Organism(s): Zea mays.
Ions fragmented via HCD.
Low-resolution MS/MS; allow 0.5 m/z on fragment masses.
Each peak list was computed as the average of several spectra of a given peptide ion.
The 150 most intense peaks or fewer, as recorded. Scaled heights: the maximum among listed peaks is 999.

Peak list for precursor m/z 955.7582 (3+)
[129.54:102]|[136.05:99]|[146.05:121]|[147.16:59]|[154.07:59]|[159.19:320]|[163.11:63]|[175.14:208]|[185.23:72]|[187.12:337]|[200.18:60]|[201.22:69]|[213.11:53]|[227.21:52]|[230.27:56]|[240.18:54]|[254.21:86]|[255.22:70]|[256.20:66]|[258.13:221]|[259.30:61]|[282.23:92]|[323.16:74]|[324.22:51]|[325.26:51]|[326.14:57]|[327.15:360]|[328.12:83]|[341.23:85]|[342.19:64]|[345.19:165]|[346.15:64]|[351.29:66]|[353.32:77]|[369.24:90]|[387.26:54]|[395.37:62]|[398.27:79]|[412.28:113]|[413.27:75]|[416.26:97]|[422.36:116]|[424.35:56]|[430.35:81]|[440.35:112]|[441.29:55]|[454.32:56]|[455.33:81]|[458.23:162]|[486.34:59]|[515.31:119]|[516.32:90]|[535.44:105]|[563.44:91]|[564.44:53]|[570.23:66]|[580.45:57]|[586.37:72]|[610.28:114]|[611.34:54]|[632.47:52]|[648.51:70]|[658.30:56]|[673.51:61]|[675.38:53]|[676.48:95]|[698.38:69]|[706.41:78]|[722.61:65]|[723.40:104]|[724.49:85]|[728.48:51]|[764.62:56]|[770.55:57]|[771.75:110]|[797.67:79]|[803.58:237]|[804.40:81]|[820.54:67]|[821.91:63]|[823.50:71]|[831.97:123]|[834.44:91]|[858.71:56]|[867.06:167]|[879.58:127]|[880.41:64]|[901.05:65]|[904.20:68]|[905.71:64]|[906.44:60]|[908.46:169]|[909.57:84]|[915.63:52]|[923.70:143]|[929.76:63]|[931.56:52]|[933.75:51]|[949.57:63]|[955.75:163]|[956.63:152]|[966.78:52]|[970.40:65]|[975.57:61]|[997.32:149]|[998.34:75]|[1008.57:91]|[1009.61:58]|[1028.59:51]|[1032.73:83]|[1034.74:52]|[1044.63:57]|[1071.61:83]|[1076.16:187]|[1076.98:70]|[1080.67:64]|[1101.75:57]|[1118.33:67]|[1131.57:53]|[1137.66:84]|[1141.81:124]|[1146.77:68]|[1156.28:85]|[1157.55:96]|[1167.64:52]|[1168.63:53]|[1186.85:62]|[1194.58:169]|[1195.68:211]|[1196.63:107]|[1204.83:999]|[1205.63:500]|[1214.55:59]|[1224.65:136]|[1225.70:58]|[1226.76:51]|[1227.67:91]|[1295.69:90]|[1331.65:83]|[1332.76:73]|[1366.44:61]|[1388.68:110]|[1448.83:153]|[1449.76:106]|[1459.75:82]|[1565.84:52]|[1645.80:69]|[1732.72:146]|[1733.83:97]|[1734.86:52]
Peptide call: SVASLPC[Carbamidomethyl]SAFISGEAGHGEEGVLC[Carbamidomethyl]C[Carbamidomethyl]DR
Reliability: firm
Modifications: carbamidomethylation on C7, carbamidomethylation on C24 and carbamidomethylation on C25; Formula: C117H185N35O43S3; Theoretical neutral mass: 2864.2528 Da; Matched intensity: 38%; Residues the ladder does not order: S1-V2, G13-G16, G18-E19, E20-V22, C24-D26
Peaks accounted for: 159.19 a_2; 175.14 y_1; 187.12 b_2; 240.18 b_3-18; 258.13 b_3; 327.15 b_4-18; 345.19 b_4; 440.35 y_7(2+) or b_5-18; 458.23 b_5; 610.28 y_4; 611.34 y_4+i; 723.40 y_5; 803.58 y_22(3+); 823.50 y_15(2+); 867.06 y_16(2+); 923.70 y_17(2+); 997.32 y_18(2+); 1008.57 y_8; 1009.61 y_8+i; 1032.73 y_19(2+); 1076.16 y_20(2+); 1156.28 y_21(2+); 1194.58 y_10; 1195.68 y_22-18(2+); 1204.83 y_22(2+); 1295.69 y_24-18(2+); 1331.65 y_11; 1332.76 y_11+i; 1388.68 y_12 or b_14-18; 1459.75 b_15-18 or y_13; 1645.80 y_15; 1732.72 y_16; 1733.83 y_16+i